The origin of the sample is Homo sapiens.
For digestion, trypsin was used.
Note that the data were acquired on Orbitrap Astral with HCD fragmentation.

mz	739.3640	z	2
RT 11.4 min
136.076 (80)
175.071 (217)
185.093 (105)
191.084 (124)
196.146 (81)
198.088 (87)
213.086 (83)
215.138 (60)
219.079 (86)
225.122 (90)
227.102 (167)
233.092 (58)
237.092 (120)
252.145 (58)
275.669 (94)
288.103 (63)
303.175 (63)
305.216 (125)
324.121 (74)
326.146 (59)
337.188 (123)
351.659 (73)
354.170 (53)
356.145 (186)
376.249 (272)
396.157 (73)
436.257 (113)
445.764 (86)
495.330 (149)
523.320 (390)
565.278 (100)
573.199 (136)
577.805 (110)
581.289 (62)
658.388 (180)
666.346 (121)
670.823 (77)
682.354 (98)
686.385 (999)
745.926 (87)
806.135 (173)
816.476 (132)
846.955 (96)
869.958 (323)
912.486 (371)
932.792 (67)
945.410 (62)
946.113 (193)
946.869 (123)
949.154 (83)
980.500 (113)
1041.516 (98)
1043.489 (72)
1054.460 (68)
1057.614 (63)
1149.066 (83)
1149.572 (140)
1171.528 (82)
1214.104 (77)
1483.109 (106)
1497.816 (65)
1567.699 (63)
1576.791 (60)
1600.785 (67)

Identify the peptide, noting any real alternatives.
[TMTpro]-AFYPEEISSM (0.99)

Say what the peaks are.
136.076 Y immonium
219.079 y2-H2O
237.092 y2
305.216 cleaved tag
324.121 y3
356.145 int(PEE)
376.249 b1
495.330 a2
523.320 b2
658.388 a3
686.385 b3
912.486 b5
1041.516 b6

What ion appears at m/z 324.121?
m/z 324.121 is assigned as y3, that is, the last 3 residues (SSM), charge 1+.